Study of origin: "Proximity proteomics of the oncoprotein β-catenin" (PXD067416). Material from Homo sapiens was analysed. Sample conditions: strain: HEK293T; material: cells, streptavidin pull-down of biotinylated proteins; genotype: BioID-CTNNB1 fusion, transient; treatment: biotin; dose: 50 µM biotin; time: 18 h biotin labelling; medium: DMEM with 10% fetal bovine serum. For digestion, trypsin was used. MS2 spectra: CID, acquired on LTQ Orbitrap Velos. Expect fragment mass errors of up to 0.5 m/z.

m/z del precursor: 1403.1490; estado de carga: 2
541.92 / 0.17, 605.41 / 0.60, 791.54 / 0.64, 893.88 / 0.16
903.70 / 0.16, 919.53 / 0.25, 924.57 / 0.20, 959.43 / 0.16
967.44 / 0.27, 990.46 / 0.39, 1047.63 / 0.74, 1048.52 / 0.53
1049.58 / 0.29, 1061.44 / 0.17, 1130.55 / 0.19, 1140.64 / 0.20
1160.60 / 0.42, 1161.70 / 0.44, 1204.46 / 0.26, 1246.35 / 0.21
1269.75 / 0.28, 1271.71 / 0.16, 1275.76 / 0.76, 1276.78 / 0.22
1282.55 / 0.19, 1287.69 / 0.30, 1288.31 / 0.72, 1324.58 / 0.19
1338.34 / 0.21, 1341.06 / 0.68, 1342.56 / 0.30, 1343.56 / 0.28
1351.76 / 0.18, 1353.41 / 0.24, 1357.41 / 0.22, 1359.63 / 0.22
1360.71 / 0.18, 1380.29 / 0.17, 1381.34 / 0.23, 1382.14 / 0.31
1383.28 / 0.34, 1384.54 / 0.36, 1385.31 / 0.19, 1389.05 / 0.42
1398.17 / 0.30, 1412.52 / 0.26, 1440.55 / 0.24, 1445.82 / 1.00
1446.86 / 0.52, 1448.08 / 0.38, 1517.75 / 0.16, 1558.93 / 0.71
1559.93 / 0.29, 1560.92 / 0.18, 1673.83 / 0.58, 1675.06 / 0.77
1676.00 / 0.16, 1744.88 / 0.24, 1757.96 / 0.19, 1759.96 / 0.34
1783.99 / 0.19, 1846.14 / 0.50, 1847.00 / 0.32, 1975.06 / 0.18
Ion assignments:
605.41 → y_5
791.54 → y_7
919.53 → y_8
990.46 → y_9
1047.63 → y_10
1160.60 → y_11
1275.76 → y_12
1445.82 → y_14
1558.93 → y_15
1673.83 → y_16
1744.88 → y_17
1846.14 → y_18
1975.06 → y_19
1288.31 → y_24++
1061.44 → b_9
1360.71 → b_12
1342.56 → b_12-H2O
1048.52 → y_10 isotope
1276.78 → y_12 isotope
1446.86 → y_14 isotope
1559.93 → y_15 isotope
1847.00 → y_18 isotope
Proposed peptide: TEPMAWN[Deamidated]ETADLGLDIGAQGEPLGYR - unlikely, 30%; else TEPMAWNETADLGLDIGAQGEPLGYR at M+1 - unlikely, 10%